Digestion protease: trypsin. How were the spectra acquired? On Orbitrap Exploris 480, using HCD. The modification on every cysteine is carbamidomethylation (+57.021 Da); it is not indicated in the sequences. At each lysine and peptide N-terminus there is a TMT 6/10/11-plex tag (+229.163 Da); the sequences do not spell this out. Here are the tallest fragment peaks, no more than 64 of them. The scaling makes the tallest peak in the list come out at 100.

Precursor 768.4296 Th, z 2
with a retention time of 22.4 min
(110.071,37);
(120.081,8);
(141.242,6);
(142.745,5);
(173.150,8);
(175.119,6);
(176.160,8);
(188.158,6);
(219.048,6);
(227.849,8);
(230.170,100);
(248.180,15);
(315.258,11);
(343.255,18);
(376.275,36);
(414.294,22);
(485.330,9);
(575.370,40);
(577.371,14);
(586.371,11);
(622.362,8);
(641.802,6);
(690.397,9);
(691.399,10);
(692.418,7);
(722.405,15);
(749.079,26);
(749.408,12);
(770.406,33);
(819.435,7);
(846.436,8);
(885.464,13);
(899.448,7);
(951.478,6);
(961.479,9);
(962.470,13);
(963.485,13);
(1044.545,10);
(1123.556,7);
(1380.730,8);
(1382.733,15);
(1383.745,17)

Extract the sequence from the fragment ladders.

Precursor (2+) at m/z 768.4296: neutral mass 1534.845 Da.

y series, reading in from the C-terminus, initial value water plus a proton (19.018):
y1 376.275: +357.257 = K(+229.16)
y3 575.370: +199.095 = a mass that would fit A + Q
y4 690.397: +115.027 = a gap consistent with D
y5 819.435: +129.038 = E
Step from the final y ion to the whole peptide (MH+): 716.42 = residues left unassigned

b series, reading in from the N-terminus, initial value a proton (1.007):
b1 343.255: +342.248 = L/I with the terminal +229.16
b2 414.294: +71.039 = A
b3 485.330: +71.036 = A
b4 586.371: +101.041 = T
b? 961.479: +375.108 = residues left unassigned
(MH+ - H2O) less the final b ion: 556.36 = residues left unassigned

Across the two ladders, b 586.371 to the complement of y 819.435: 131.05 = M

Partial sequence: LAATME[115.027][199.095]K. I and L are not distinguished.

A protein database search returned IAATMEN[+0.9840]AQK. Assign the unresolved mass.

115.027 = N[+0.9840] (calculated 115.027)
199.095 = AQ (calculated 199.096)
Peptide mass: 1534.843 Da (calculated).

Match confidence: 99%
Ion assignments: 376.275 is y1; 575.370 is y3; 690.397 is y4; 819.435 is y5; 343.255 is b1; 414.294 is b2; 485.330 is b3; 586.371 is b4; 961.479 is b7; 315.258 is a1; 230.170 is whole tag